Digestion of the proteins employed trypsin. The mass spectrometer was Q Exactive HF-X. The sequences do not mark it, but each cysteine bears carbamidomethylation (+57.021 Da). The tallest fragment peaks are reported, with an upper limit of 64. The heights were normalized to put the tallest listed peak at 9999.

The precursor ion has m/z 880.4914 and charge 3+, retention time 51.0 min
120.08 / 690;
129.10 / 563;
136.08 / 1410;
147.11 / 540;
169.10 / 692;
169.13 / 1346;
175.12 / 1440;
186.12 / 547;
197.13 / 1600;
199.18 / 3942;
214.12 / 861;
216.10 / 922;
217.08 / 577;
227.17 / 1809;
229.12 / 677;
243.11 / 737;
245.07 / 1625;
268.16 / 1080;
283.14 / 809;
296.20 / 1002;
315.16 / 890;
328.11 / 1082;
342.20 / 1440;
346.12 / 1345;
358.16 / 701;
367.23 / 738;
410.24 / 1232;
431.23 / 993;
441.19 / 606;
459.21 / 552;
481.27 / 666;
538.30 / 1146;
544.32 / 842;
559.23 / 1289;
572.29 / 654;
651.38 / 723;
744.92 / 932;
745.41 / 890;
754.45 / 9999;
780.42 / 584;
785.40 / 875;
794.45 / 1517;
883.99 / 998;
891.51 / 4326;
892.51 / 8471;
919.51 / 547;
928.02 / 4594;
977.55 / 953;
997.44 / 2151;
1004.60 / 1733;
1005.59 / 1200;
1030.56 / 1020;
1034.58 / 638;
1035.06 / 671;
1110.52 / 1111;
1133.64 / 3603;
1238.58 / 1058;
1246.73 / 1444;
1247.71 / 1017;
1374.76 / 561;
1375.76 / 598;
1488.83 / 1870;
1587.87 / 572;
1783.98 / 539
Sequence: LLDETNVAPVVNQIELHPLLQQR
Match confidence: 99%
Modifications: none
Chemical formula: C117H195N33O36
Calculated monoisotopic mass: 2638.4442 Da
Precursor mass error: +3.1 ppm
Explained intensity: 81%
Bonds covered: 17 of 22
Neutral mass: 2638.452 Da
Order not shown by the fragments: E4-T5, P9-V10, P18-L19
Marked peaks: 754.45 = y6; 892.51 = y15 2+; 928.02 = y16 2+; 891.51 = y7; 199.18 = a2; 1133.64 = y9; 1488.83 = y12; 227.17 = b2; 1004.60 = y8; 245.07 = int DE; 197.13 = int PV; 794.45 = y13 2+; 1246.73 = y10; 175.12 = y1; 342.20 = b3; 169.13 = int PV-CO; 346.12 = int DET; 410.24 = int PVVN; 328.11 = int DET-H2O; 268.16 = int VAP; 296.20 = int PVV; 883.99 = y15-NH3 2+; 431.23 = y3; 977.55 = y17 2+; 744.92 = y12 2+; 216.10 = int TN; 315.16 = int TNV; 785.40 = b7; 214.12 = int NV; 544.32 = y4; 367.23 = int VAPV; 243.11 = int NQ; 651.38 = int PVVNQI; 358.16 = int LDE; 169.10 = int AP; 229.12 = int LD; 572.29 = b5; 1034.58 = y18 2+; 1375.76 = y11 isotope; 217.08 = int DE-CO; 1587.87 = y13; 1374.76 = y11; 459.21 = int LDET; 186.12 = int NV-CO; 919.51 = y16-NH3 2+; 1783.98 = y15